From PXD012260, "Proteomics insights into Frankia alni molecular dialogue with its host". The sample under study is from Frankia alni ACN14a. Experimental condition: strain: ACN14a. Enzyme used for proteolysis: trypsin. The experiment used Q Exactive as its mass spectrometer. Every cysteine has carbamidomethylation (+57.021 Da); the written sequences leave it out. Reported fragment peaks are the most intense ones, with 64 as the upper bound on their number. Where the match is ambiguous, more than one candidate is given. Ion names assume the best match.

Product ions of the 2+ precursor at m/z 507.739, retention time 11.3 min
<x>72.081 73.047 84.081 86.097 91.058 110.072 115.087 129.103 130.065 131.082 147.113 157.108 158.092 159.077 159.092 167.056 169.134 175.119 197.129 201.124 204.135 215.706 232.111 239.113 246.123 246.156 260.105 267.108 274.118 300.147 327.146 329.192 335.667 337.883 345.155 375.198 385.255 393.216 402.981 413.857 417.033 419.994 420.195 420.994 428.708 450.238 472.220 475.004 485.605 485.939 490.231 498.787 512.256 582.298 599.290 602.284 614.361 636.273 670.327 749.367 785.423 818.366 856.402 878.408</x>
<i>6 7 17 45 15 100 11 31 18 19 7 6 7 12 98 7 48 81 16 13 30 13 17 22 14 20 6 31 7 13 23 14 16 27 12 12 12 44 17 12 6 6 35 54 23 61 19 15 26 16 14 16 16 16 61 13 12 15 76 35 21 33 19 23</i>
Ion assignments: 175.119: y1 | 246.156: y2 | 375.198: y3 | 512.256: y4 | 599.290: y5 | 300.147: y5^2 | 670.327: y6 | 335.667: y6^2 | 856.402: y7 | 428.708: y7^2 | 472.220: y8^2 | 159.077: b2 | 345.155: b3 | 157.108: y1-18 | 158.092: y1-17 | 420.195: y7-17^2 | 327.146: b3-18 | 131.082: a2 | 239.113: int HE-28 | 246.123: int SW-28 | 267.108: int HE | 274.118: int SW | 110.072: Imm-H | 159.092: Imm-W
First choice: ASWASHEAR
Match confidence: very strong
Other contenders: n/a
Calculated monoisotopic mass: 1013.4679 Da
Bonds covered: 8 of 8
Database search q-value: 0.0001
Species: Frankia alni
Order not shown by the fragments: none